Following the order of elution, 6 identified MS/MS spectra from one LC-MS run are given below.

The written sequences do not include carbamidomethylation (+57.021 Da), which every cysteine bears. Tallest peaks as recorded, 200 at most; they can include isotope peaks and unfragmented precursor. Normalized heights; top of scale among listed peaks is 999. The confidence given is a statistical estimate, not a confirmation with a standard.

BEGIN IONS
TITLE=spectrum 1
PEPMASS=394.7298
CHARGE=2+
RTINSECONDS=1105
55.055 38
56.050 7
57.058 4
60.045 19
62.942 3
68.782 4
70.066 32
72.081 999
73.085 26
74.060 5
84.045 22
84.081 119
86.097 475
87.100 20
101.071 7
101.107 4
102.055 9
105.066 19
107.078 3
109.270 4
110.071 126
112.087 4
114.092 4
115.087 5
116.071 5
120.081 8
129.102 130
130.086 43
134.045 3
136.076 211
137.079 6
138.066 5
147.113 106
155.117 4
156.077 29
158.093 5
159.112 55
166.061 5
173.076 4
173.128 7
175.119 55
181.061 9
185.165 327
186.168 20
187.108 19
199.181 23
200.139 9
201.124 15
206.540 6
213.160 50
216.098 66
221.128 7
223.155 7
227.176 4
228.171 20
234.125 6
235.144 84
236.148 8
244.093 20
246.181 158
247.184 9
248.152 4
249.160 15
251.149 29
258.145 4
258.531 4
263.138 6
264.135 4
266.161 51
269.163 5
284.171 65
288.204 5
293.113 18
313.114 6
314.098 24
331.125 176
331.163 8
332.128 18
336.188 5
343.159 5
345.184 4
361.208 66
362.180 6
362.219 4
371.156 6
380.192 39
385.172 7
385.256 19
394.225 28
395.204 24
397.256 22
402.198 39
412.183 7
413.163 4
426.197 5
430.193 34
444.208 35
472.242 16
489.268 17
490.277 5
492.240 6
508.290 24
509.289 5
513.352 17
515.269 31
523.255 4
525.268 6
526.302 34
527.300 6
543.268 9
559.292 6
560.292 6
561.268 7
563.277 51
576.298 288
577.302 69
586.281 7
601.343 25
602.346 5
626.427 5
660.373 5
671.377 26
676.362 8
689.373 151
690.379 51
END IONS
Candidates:
#1 VLSQDVK, very strong, 99%
Fragment matches: 60.045 imm(S), 72.081 imm(V), 73.085 imm(V) isotope, 84.045 imm(Q-NH3), 84.081 imm(K-NH3), 86.097 imm(L/I), 87.100 imm(L/I) isotope, 101.071 imm(Q), 101.107 imm(K), 129.102 y1-H2O, 130.086 y1-NH3, 147.113 y1, 173.128 int(LS-CO), 185.165 a2, 186.168 a2 isotope, 201.124 int(LS), 213.160 b2, 216.098 int(SQ), 228.171 y2-H2O, 244.093 int(QD), 246.181 y2, 247.184 y2 isotope, 313.114 int(SQD-H2O), 331.125 int(SQD), 332.128 int(SQD) isotope, 336.188 y6-H2O++, 343.159 int(QDV), 361.208 y3, 430.193 int(SQDV), 444.208 int(LSQD), 472.242 y4-NH3, 489.268 y4, 525.268 b5-H2O, 576.298 y5, 577.302 y5 isotope, 671.377 y6-H2O

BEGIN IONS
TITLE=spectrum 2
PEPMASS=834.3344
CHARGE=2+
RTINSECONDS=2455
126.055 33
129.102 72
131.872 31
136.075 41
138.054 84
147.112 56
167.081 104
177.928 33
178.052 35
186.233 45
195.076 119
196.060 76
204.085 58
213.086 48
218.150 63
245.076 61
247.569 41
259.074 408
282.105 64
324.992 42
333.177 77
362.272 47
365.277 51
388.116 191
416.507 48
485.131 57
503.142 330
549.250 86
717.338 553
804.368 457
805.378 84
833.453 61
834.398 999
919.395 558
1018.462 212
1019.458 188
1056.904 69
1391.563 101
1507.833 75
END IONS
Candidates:
#1 EM(ox)EDEVDSPATDDAK, very strong, 99%
Fragment matches: 129.102 y1-H2O, 147.112 y1, 213.086 b2-CH4SO, 218.150 y2, 245.076 int(ED), 259.074 b2-H2O, 333.177 y3, 388.116 b3-H2O, 503.142 b4-H2O, 549.250 y5, 717.338 y7, 804.368 y8, 805.378 y8 isotope, 919.395 y9, 1018.462 y10, 1019.458 y10 isotope, 1391.563 y13

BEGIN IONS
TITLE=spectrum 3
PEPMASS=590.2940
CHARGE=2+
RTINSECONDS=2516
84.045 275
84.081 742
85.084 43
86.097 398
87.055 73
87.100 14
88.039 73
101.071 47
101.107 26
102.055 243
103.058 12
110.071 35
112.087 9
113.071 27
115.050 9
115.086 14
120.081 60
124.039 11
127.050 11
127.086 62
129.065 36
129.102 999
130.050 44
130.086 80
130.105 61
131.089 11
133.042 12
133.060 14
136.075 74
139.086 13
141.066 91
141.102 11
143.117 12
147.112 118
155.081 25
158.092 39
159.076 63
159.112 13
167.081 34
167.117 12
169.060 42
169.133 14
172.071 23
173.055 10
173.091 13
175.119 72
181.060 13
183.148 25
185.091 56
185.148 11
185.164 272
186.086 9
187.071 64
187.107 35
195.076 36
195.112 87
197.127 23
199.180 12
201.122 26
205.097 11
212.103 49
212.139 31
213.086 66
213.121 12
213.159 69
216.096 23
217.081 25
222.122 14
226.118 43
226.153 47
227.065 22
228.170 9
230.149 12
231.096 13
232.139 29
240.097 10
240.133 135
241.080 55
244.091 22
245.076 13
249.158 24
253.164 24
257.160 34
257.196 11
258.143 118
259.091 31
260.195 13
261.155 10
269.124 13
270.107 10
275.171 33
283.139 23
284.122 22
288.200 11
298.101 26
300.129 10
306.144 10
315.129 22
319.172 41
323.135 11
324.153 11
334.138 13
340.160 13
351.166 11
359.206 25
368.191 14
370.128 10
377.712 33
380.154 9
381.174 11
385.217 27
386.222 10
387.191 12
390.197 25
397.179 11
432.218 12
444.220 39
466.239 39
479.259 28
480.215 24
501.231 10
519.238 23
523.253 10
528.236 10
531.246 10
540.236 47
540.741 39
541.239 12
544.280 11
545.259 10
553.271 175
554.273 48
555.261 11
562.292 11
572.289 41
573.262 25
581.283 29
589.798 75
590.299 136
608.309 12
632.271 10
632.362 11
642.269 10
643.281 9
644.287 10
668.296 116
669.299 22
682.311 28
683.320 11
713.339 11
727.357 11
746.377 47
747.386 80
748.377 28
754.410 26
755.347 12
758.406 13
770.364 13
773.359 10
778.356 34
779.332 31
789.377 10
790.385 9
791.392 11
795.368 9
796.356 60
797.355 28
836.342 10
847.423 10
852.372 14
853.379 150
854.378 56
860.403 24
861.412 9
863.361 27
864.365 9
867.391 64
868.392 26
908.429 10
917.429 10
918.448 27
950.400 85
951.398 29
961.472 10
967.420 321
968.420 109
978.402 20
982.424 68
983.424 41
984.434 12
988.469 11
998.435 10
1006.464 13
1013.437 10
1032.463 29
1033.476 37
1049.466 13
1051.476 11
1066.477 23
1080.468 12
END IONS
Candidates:
#1 LVNGQDSFSGR, very strong, 99%
Fragment matches: 84.045 imm(Q-NH3), 86.097 imm(L/I), 87.055 imm(N), 87.100 imm(L/I) isotope, 88.039 imm(D), 101.071 imm(Q), 112.087 imm(R-NH3), 120.081 imm(F), 158.092 y1-NH3, 175.119 y1, 185.164 a2, 213.159 b2, 232.139 y2, 300.129 int(NGQ), 319.172 y3, 466.239 y4, 553.271 y5, 554.273 y5 isotope, 581.283 precursor-H2O++, 668.296 y6, 669.299 y6 isotope, 779.332 y7-NH3, 796.356 y7, 797.355 y7 isotope, 836.342 y8-NH3, 853.379 y8, 854.378 y8 isotope, 950.400 y9-NH3, 951.398 y9-NH3 isotope, 967.420 y9, 968.420 y9 isotope, 1049.466 y10-NH3, 1066.477 y10

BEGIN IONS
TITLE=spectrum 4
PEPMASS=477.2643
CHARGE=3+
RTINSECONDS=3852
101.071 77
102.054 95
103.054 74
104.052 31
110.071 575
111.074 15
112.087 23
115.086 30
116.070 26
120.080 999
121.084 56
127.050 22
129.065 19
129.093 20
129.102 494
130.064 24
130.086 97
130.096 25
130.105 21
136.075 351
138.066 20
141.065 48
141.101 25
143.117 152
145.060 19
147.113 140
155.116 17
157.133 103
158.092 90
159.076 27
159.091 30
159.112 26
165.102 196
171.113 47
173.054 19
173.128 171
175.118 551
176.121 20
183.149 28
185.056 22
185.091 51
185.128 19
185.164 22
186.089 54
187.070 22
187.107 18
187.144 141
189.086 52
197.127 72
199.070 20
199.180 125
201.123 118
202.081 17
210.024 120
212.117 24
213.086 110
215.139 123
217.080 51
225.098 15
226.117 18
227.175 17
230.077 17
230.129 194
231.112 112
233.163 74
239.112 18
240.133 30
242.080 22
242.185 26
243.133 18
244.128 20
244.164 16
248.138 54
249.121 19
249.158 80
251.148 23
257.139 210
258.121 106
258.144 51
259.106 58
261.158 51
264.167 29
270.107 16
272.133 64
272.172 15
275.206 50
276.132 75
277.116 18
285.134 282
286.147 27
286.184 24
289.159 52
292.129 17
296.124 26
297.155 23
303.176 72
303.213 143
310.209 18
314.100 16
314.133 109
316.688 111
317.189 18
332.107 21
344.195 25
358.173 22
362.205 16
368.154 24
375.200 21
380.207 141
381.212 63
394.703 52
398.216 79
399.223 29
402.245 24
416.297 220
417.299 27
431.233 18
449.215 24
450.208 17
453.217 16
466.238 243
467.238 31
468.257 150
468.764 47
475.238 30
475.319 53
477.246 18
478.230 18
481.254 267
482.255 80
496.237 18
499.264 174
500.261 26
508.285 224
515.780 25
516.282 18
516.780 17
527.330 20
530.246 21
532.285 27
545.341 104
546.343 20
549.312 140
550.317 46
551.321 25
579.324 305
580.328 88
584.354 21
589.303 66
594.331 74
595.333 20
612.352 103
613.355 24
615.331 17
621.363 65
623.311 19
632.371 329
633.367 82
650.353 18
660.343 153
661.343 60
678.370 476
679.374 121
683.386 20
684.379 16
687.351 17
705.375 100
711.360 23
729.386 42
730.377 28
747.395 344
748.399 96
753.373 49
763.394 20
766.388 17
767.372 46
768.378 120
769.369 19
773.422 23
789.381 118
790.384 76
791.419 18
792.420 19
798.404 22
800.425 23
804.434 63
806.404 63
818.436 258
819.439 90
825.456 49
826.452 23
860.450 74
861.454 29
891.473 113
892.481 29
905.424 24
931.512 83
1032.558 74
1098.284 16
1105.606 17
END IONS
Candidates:
#1 HFLTLADSEIKR, very strong, 99%
Fragment matches: 102.054 imm(E), 110.071 imm(H), 111.074 imm(H) isotope, 112.087 imm(R-NH3), 120.080 imm(F), 121.084 imm(F) isotope, 157.133 int(LA-CO), 158.092 y1-NH3, 159.076 int(AD-CO), 175.118 y1, 176.121 y1 isotope, 185.128 int(LA), 187.070 int(AD), 187.144 int(LT-CO), 189.086 int(SE-CO), 197.127 int(LT-H2O), 199.070 int(SE-H2O), 215.139 int(LT), 217.080 int(SE), 233.163 int(FL-CO), 242.185 int(IK), 243.133 int(EI), 257.139 a2, 258.144 a2 isotope, 261.158 int(FL), 264.167 y4-H2O++, 285.134 b2, 286.184 y2-NH3, 303.213 y2, 316.688 y5++, 317.189 y5++ isotope, 332.107 int(DSE), 344.195 int(FLT-H2O), 362.205 int(FLT), 380.207 b3-H2O, 381.212 b3-H2O isotope, 398.216 b3, 416.297 y3, 417.299 y3 isotope, 481.254 b4-H2O, 482.255 b4-H2O isotope, 499.264 b4, 527.330 y4-H2O, 545.341 y4, 546.343 y4 isotope, 584.354 a5, 594.331 b5-H2O, 595.333 b5-H2O isotope, 612.352 b5, 613.355 b5 isotope, 632.371 y5, 683.386 b6, 729.386 y6-H2O, 730.377 y6-NH3, 747.395 y6, 748.399 y6 isotope, 798.404 b7, 800.425 y7-H2O, 818.436 y7, 819.439 y7 isotope, 931.512 y8, 1032.558 y9

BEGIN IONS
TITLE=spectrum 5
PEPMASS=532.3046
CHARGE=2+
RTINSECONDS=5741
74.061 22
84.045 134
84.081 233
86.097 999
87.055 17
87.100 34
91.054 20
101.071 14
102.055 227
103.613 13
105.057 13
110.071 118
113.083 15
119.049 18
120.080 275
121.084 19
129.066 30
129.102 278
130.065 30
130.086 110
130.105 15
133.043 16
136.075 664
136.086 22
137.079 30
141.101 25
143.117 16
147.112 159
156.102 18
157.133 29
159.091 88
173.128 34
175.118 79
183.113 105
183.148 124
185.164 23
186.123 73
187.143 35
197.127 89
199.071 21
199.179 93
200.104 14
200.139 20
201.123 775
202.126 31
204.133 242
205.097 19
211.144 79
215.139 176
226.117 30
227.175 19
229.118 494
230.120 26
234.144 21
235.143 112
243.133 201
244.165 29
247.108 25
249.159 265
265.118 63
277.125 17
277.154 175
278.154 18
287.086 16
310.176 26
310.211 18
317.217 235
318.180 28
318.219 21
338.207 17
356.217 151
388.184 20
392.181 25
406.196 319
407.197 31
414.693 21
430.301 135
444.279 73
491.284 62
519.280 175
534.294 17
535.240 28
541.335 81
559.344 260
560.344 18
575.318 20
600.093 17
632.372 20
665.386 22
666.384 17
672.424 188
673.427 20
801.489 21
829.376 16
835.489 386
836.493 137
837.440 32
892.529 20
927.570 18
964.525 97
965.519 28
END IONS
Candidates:
#1 VEYIELLGK, very strong, 99%
Fragment matches: 84.045 imm(E-H2O), 84.081 imm(K-NH3), 86.097 imm(L/I), 87.100 imm(L/I) isotope, 102.055 imm(E), 129.102 y1-H2O, 130.086 y1-NH3, 130.105 y1-H2O isotope, 136.075 imm(Y), 137.079 imm(Y) isotope, 147.112 y1, 186.123 y2-H2O, 199.179 int(LL-CO), 201.123 a2, 202.126 a2 isotope, 204.133 y2, 215.139 int(IE-CO), 227.175 int(LL), 229.118 b2, 230.120 b2 isotope, 243.133 int(IE), 249.159 int(YI-CO), 277.154 int(YI), 278.154 int(YI) isotope, 317.217 y3, 318.219 y3 isotope, 338.207 int(IEL-H2O), 356.217 int(IEL), 388.184 int(EYI-H2O), 392.181 b3, 406.196 int(EYI), 407.197 int(EYI) isotope, 430.301 y4, 519.280 int(YIEL), 535.240 int(EYIE), 541.335 y5-H2O, 559.344 y5, 560.344 y5 isotope, 672.424 y6, 673.427 y6 isotope, 835.489 y7, 836.493 y7 isotope, 964.525 y8

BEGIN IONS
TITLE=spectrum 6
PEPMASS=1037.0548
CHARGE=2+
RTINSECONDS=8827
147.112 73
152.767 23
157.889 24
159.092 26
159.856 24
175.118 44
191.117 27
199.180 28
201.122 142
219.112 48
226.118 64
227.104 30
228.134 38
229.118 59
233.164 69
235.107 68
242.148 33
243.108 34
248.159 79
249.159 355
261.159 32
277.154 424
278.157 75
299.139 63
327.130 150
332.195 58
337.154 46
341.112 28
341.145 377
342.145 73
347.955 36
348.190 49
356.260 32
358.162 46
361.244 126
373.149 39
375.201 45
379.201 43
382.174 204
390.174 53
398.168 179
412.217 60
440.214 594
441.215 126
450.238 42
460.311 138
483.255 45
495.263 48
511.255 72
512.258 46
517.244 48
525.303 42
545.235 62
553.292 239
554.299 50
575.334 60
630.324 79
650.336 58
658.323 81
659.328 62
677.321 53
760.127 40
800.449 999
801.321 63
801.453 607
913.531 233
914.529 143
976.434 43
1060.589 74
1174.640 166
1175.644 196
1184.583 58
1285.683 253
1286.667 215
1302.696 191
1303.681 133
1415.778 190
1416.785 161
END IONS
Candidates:
#1 IYYAFIQNFLPQDVLTK, very strong, 99%
Fragment matches: 147.112 y1, 191.117 int(AF-CO), 219.112 int(AF), 226.118 int(PQ), 233.164 int(FI-CO), 235.107 int(YA), 242.148 int(IQ), 243.108 int(QN), 248.159 y2, 249.159 a2, 261.159 int(FI), 277.154 b2, 278.157 b2 isotope, 299.139 int(YY-CO), 327.130 int(YY), 332.195 int(AFI), 341.145 int(PQD), 342.145 int(PQD) isotope, 361.244 y3, 375.201 int(NFL), 382.174 int(YAF), 390.174 int(QNF), 398.168 int(YYA), 412.217 a3, 440.214 b3, 441.215 b3 isotope, 460.311 y4, 483.255 a4, 511.255 b4, 512.258 b4 isotope, 545.235 int(YYAF), 553.292 int(PQDVL), 554.299 int(PQDVL) isotope, 575.334 y5, 630.324 a5, 658.323 b5, 659.328 b5 isotope, 800.449 y7, 801.453 y7 isotope, 913.531 y8, 914.529 y8 isotope, 1060.589 y9, 1174.640 y10, 1175.644 y10 isotope, 1285.683 y11-NH3, 1302.696 y11, 1415.778 y12, 1416.785 y12 isotope

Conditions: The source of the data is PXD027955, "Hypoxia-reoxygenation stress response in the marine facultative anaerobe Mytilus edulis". Origin (species): Mytilus edulis. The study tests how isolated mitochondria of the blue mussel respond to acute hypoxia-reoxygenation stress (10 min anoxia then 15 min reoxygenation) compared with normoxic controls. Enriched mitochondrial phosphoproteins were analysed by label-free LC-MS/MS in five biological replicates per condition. Experimental condition: material: digestive gland mitochondria; extract: phosphoprotein enrichment; treatment: hypoxia-reoxygenation (10 min anoxia, 15 min reoxygenation). Digestion: trypsin. These spectra were measured on Q Exactive.